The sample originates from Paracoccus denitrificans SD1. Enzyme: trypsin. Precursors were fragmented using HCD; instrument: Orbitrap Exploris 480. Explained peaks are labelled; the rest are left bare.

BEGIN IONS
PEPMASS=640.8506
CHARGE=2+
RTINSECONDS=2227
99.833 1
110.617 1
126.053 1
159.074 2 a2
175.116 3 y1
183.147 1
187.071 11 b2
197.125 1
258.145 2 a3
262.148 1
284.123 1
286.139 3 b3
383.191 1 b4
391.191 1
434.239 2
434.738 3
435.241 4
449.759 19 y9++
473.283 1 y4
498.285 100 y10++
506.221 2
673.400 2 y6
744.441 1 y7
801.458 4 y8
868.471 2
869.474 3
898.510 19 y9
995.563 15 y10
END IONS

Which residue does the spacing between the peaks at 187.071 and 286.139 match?
Gap of 99.068 observed, consistent with residue mass 99.068 for valine (V).

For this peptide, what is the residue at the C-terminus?
R (arginine).

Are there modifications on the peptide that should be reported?
Nope.

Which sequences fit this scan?
1. GEVPPGASLQVAR | very strong

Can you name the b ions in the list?
b2, b3 and b4.

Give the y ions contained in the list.
y1, y4, y6, y7, y8, y9 and y10.

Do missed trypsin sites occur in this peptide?
None were missed.